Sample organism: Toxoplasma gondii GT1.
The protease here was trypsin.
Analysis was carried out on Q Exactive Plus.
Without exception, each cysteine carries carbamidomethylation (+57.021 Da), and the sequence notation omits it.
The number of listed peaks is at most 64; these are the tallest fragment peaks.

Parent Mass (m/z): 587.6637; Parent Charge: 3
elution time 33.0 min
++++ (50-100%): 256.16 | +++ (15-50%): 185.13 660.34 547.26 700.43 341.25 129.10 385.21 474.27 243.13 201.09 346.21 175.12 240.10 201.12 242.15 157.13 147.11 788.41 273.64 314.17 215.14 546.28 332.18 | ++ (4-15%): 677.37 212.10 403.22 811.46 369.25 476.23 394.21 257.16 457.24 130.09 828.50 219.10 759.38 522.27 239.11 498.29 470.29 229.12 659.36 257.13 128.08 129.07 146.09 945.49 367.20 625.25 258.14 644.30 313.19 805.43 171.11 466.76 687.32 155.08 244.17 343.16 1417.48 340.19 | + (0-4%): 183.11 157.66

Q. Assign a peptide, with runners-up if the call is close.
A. QQVHALQQQLLQAQK
Chance of being right: 0.99
Other candidates: -

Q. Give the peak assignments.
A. 147.11 y(1) +K; 346.21 y(3) +AQ; 474.27 y(4) +Q; 700.43 y(6) +LL; 828.50 y(7) +Q; 257.13 b(2) +QQ; 677.37 b(6); 805.43 b(7) +Q; 403.22 b(7)(2+); 129.10 y(1)-18; 130.09 y(1)-17; 258.14 y(2)-17; 457.24 y(4)-17; 811.46 y(7)-17; 239.11 b(2)-18; 240.10 b(2)-17; 476.23 b(4)-17; 546.28 b(5)-18; 547.26 b(5)-17; 273.64 b(5)-18(2+); 659.36 b(6)-18; 660.34 b(6)-17; 788.41 b(7)-17; 394.21 b(7)-18(2+); 522.27 b(9)-18(2+); 313.19 int ALQ

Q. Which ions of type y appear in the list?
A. y1, y3, y4, y6 and y7.

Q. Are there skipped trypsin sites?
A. None present.

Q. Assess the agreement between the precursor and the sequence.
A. The computed m/z is 587.6637; the error is therefore 0.0 ppm.

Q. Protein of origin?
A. Pre-mRNA-processing factor 19 (TGGT1_320210, A0A125YIX6), residues 130 to 144.